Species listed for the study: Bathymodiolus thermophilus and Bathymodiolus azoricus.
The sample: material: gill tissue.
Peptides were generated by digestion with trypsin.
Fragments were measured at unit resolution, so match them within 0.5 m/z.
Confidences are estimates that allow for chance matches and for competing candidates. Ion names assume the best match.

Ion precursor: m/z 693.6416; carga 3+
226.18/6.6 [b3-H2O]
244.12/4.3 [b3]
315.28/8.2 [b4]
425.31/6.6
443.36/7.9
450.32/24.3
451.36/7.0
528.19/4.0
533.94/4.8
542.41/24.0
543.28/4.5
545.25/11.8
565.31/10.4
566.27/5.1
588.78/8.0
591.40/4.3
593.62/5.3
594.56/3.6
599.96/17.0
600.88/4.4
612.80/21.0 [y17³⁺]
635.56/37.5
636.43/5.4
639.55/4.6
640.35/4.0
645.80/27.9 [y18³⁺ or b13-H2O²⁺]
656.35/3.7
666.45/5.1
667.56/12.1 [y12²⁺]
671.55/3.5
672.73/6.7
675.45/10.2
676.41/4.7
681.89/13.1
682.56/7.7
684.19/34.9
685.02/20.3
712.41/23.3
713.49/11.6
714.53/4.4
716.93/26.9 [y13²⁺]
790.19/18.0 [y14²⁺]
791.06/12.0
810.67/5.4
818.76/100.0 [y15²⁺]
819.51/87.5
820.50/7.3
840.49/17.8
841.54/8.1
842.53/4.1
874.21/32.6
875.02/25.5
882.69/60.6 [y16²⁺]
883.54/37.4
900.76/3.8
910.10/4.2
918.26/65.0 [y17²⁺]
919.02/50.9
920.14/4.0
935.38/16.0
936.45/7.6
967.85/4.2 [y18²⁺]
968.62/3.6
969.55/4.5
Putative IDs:
1) GSVAQGFVM(+15.99)N(+0.98)GENVEDHSGK | leaning, 75%
2) GSVAQGFVM(+15.99)NGEN(+0.98)VEDHSGK | doubtful, 15%
Localization is not certain.